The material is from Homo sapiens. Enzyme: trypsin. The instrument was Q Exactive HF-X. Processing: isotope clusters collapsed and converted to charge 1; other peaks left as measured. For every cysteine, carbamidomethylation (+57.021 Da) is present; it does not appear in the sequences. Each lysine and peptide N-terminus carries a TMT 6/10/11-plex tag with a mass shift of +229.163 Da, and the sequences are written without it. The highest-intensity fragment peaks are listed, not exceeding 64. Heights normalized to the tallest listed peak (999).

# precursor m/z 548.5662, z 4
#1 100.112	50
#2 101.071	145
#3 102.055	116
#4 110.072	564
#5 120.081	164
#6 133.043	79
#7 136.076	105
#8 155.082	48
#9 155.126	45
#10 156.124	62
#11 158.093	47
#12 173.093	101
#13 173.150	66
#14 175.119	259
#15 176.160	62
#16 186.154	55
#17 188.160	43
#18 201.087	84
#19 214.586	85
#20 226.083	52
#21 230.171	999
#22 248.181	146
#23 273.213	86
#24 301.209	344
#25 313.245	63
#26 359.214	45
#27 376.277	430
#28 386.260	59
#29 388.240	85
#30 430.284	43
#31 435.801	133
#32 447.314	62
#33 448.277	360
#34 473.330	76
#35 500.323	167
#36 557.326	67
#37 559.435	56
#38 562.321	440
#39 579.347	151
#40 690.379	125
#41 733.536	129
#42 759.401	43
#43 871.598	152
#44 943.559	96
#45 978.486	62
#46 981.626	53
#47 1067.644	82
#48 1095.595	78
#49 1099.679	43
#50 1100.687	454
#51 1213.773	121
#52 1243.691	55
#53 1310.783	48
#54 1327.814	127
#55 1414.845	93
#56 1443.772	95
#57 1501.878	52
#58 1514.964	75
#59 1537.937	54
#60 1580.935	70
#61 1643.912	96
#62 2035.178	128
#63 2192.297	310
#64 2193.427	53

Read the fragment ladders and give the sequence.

With a charge of 4+, the precursor at m/z 548.5662 amounts to 2190.236 Da as a neutral molecule.

The y series is read from the C-terminus and starts from water plus a proton (19.018):
y1 376.277: +357.259 = K(+229.16)
y2 733.536: +357.259 = K(+229.16)
y? 1100.687: +367.151 = a gap that this step does not resolve
y? 1213.773: +113.086 = L/I
y? 1327.814: +114.041 = N
y? 1414.845: +87.031 = S
y? 1501.878: +87.033 = S
From the final y ion to the full peptide (MH+): 689.36 = a gap that this step does not resolve

b ions in order from the N-terminus, measured from a proton (1.007):
b1 301.209: +300.202 = A with the terminal +229.16
b2 448.277: +147.068 = F
b3 562.321: +114.044 = N
b4 690.379: +128.058 = Q
b? 978.486: +288.107 = tentatively C(+57.02) + Q, order unknown

Together the steps give AFNQSSNL[gap 367.151]KK, with each open stretch written as its mass. Any L could be I.

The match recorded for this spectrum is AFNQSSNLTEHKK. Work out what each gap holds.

367.151 Da is TEH, whose residues add up to 367.149.
Peptide mass: 2190.237 Da (calculated).

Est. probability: 99%
Fragment matches: 376.277 y1 | 733.536 y2 | 435.801 y3(2+) | 500.323 y4(2+) | 1100.687 y5 | 1213.773 y6 | 1327.814 y7 | 1414.845 y8 | 1501.878 y9 | 301.209 b1 | 448.277 b2 | 562.321 b3 | 690.379 b4 | 978.486 b7 | 981.626 y4-H2O | 1310.783 y7-NH3 | 759.401 b5-H2O | 273.213 a1 | 101.071 imm Q | 102.055 imm E | 110.072 imm H | 120.081 imm F | 230.171 intact tag